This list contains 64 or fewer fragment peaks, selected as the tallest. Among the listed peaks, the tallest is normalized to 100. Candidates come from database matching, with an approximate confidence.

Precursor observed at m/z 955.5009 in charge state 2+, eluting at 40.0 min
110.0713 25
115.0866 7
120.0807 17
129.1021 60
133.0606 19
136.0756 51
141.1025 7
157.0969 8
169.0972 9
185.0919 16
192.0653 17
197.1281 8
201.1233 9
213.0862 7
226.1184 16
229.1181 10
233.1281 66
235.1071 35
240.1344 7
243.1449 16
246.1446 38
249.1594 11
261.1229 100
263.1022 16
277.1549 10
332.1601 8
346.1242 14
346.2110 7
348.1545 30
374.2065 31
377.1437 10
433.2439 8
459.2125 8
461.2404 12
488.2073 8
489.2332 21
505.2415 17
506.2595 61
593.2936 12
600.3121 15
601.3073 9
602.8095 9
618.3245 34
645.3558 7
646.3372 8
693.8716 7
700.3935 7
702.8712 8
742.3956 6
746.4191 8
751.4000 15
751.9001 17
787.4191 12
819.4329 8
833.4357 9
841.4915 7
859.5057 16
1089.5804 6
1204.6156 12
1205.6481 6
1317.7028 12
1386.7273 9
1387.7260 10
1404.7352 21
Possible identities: {"DFNKIKITEDISPYIN": 0.99}
Elemental formula: C87H136N20O28 | Calculated mass: 1908.9833 Da | Matched intensity: 75% | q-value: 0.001 | Source protein: Uncharacterized protein LOC108252709 isoform X1 (LOC108252709, A0A1S4EET8) | Position in protein: 259-274 | Residues whose order the peaks leave open: D1-F2, T8-D10
Annotated peaks: 120.0807 Imm-F | 133.0606 y1 | 136.0756 Imm-Y | 157.0969 int SP-CO | 185.0919 int SP | 201.1233 int IS | 229.1181 y2-NH3 | 233.1281 int PY-CO | 235.1071 a2 | 243.1449 int NK | 246.1446 y2 | 249.1594 int YI-CO | 261.1229 int PY | 263.1022 b2 | 277.1549 int YI | 346.1242 int TED | 348.1545 int SPY | 374.2065 int PYI | 377.1437 b3 | 461.2404 int ISPY | 489.2332 y4-NH3 | 505.2415 b4 | 506.2595 y4 | 593.2936 y5 | 600.3121 b5-H2O | 602.8095 b10(2+) | 618.3245 b5 | 693.8716 b12-H2O(2+) | 702.8712 b12(2+) | 742.3956 b13-H2O(2+) | 746.4191 b6 | 751.4000 b13(2+) | 751.9001 b13(2+) M+1 | 841.4915 b7-H2O | 859.5057 b7 | 1204.6156 b10 | 1317.7028 b11 | 1386.7273 b12-H2O | 1387.7260 b12-H2O M+1 | 1404.7352 b12

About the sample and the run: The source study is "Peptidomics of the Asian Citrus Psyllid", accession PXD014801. Organism: Diaphorina citri. Which protease was used? None; the peptides were measured undigested. What were the spectra measured on? Orbitrap Fusion Lumos.